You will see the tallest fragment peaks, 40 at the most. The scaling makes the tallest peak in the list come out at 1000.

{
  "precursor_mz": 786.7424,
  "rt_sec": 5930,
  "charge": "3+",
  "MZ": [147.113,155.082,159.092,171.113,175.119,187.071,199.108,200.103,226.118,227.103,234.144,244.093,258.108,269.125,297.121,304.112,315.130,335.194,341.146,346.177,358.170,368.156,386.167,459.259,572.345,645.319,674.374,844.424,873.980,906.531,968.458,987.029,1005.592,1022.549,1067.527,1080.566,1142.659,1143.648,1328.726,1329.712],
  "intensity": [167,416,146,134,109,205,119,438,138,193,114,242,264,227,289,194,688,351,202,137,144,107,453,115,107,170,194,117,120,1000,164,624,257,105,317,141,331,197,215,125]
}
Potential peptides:
1. GAADAPETGFLWHVPLTFITSK - 0.99
Molecular formula: C111H164N26O31; Calculated mass: 2357.2056 Da; Mass error: -0.1 ppm; Intensity explained: 67%; Bonds covered: 11 of 21; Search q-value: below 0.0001; Source protein: Aminopeptidase (ERAP1, A0AAA9S835); Location: 563-584; Organism: Bos taurus; Precursor neutral mass: 2357.205 Da
Labelled peaks:
  147.113 y1+
  159.092 y3-H2O++
  187.071 AD internal
  199.108 PE-CO internal
  200.103 b3+
  227.103 PE internal
  234.144 y2+
  258.108 AAD internal
  297.121 b4-H2O+
  315.130 b4+
  335.194 y3+
  358.170 a5+
  368.156 b5-H2O+
  386.167 b5+
  459.259 PLTF internal
  572.345 PLTFI internal
  873.980 y15++
  906.531 y8+
  987.029 y17++
  1005.592 y9+
  1022.549 y18++
  1142.659 y10+
  1328.726 y11+

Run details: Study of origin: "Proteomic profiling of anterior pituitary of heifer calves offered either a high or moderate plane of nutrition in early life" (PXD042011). Origin (species): Bos taurus. Recorded for this sample: material: anterior pituitary; time: 21 weeks of age. Proteins were subjected to digestion with trypsin. The mass spectrometer used was Q Exactive HF, with HCD as the fragmentation method.